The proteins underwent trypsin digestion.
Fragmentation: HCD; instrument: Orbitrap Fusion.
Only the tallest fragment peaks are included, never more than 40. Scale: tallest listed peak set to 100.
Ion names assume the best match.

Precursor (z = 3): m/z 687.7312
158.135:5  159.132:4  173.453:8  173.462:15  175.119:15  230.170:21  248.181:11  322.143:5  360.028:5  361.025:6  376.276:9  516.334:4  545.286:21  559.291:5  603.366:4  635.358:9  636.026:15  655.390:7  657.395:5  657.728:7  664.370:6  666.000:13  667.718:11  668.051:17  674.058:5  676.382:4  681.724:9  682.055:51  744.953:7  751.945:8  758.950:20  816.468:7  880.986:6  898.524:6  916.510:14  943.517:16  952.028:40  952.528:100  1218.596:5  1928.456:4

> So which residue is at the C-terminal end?
It is arginine (R).

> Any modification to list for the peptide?
Yes. What should be reported: a TMT 6/10/11-plex tag on the N-terminus, a TMT 6/10/11-plex tag on K5, a TMT 6/10/11-plex tag on K6 and carbamidomethylation on C10.

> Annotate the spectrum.
175.12: y1 +R; 545.29: y4 +PLC[+57.0215]; 751.95: y8++; 816.47: y9++ +E; 880.99: y10++ +E; 559.29: b3 +[+229.1629]-AEE; 758.95: b7++; 681.72: precursor-H2O+++; 682.06: precursor-NH3+++; 230.17: whole tag

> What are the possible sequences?
  [+229.1629]-AEENK[+229.1629]K[+229.1629]EPLC[+57.0215]R | confident, 99%

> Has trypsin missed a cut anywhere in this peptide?
n = 2; after K5 and K6.